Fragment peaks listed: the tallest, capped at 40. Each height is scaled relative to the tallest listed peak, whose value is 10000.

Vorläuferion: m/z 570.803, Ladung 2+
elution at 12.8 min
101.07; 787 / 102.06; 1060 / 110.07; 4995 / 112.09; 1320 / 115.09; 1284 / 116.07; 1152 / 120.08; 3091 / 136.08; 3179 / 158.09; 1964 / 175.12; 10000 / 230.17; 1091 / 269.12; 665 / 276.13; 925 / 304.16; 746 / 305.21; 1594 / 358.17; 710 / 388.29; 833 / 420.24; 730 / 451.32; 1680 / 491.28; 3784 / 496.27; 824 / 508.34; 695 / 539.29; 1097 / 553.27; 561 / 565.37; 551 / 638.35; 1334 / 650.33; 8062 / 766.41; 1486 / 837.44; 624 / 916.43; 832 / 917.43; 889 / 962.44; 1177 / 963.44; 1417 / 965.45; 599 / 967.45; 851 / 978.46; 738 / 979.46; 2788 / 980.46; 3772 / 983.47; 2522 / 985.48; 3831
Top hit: [+304.2071]-ADFQAER (0.99)
Bonds covered: 5 of 6
Neutral mass: 1139.591 Da
Order not fixed by the main ion series: A1-D2
Annotated peaks: imm(Q) = 101.07, imm(E) = 102.06, imm(R-NH3) = 112.09, imm(F) = 120.08, y1-NH3 = 158.09, y1 = 175.12, FQ internal = 276.13, y2 = 304.16, cleaved tag = 305.21, y3-NH3 = 358.17, b2 = 491.28, b3 = 638.35, y5 = 650.33, b4 = 766.41, b5 = 837.44

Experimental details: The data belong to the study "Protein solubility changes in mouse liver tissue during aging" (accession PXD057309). Sample species: Mus musculus. Liver fractions run on short gels, in-gel trypsin digestion, TMT 18-plex labelling, pooled, basic pH reverse-phase offline fractionation, nano C18 acidic LC-MS/MS (90 min) in data-dependent HCD mode. The sample: run type: fraction series; material: liver; fraction: 15. The proteins were cleaved with trypsin. The measurements used Orbitrap Exploris 480 as the mass spectrometer and HCD for fragmentation.